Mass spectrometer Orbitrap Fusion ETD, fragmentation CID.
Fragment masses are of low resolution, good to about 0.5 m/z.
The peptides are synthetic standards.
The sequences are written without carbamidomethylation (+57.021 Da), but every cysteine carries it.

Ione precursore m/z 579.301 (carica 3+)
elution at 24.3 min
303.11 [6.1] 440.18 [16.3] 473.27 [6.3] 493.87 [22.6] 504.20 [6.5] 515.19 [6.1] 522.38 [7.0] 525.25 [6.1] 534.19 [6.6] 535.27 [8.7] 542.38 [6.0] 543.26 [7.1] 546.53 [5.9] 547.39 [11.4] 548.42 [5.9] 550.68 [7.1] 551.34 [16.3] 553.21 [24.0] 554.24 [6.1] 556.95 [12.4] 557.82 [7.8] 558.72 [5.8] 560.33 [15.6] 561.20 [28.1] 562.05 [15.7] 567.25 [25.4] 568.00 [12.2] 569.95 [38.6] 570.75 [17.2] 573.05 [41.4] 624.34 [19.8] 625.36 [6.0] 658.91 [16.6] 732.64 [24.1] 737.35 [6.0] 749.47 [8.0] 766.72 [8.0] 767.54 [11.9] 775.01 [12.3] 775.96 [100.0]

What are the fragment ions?
y2 +QR 303.11, y3 +H 440.18, y4 +I 553.21, y5 +A 624.34, y6 +L 737.35, y9++ +SYN 551.34, y11++ +SQ 658.91, y12++ +F 732.64, y13++ +S 775.96, y14+++ +K 560.33, b10++ 556.95, y4-H2O 535.27, y4 isotope 554.24, y5 isotope 625.36

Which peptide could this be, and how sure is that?
GKSFSQSYNLAIHQR 99%

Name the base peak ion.
The m/z 775.96 peak is y13++, meaning the last 13 residues (SFSQSYNLAIHQR), charge 2+.

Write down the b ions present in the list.
b10.